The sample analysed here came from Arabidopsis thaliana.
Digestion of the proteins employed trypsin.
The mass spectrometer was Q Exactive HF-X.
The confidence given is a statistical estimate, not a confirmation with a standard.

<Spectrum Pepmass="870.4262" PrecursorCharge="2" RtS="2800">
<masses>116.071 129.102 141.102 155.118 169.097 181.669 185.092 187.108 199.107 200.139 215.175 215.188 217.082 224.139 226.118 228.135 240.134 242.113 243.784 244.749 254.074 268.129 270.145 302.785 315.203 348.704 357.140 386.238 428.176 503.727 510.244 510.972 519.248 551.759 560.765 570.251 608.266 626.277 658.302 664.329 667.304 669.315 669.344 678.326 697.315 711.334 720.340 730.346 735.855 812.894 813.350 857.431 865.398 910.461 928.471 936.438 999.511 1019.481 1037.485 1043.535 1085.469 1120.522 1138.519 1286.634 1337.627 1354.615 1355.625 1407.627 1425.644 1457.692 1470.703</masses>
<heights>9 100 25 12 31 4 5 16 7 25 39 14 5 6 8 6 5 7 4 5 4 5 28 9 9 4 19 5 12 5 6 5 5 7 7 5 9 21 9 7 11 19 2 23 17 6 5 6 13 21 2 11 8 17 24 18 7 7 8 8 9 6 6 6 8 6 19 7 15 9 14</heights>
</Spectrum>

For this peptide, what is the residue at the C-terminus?
Proline, i.e. P.

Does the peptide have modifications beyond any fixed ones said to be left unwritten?
The answer is no.

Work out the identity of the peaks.
- b2, 169.097
- b3, 270.145
- a2, 141.102
- int(AK), 200.139
- y10-H2O, 928.471
- y15-H2O²⁺, 678.326
- b18²⁺, 812.894
- b7, 626.277
- int(PSGD), 357.140
- a8, 669.315
- b11, 936.438
- b8, 697.315
- y2, 187.108
- b16, 1425.644
- y16, 1470.703
- y16²⁺, 735.855
- int(PSGDA), 428.176
- y9-H2O, 857.431
- y3, 315.203
- y1, 116.071
- b7-H2O, 608.266
- y11, 1043.535
- b10, 865.398
- b12, 1037.485
- b12-H2O, 1019.481
- int(PT), 199.107
- int(PSG), 242.113
- b16-H2O, 1407.627
- b15, 1354.615
- b13-H2O, 1120.522
- y14, 1286.634
- int(TD), 217.082
- int(APA), 240.134
- y4, 386.238
- int(PS), 185.092

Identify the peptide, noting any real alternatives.
APTPSGDAPAATTTDAKAP, probable, 90%; PATPSGDAPAATTTDAKAP, outside chance, 10%
The order of two neighbouring residues is in doubt.

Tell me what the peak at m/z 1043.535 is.
The ion observed at m/z 1043.535 is y11. It represents the last 11 residues (PAATTTDAKAP), charge 1+.